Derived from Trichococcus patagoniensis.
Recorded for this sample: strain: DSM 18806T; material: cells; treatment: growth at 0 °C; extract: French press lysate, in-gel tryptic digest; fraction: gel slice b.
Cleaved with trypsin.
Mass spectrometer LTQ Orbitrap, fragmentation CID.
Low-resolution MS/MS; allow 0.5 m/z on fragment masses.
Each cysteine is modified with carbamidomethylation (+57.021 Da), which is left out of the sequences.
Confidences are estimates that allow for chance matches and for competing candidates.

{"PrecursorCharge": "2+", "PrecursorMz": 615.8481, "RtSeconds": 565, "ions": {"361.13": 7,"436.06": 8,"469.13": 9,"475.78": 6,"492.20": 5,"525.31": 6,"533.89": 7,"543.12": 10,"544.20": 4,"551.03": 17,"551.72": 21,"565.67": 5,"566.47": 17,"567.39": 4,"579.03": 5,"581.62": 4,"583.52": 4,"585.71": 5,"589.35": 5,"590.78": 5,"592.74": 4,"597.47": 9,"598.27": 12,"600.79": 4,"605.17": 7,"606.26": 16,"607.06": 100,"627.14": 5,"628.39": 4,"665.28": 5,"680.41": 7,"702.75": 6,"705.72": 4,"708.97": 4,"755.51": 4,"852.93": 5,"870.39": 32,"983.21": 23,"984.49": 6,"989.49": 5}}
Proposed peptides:
  NRELNKDITK, 0.90
Modified residues: none | Elemental formula: C51H91N17O18 | Precursor error: +7.2 ppm | Intensity explained: 43% | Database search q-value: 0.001 | Source protein: ATP-dependent RNA helicase DbpA (dbpA, A0A2T5IB93) | Protein positions: 399-408 | Precursor neutral mass: 1229.682 Da
Fragment annotation: 361.13 is y3 +ITK, 627.14 is b5, 870.39 is b7 +KD, 983.21 is b8 +I, 543.12 is b9(2+) +T, 607.06 is precursor-H2O(2+)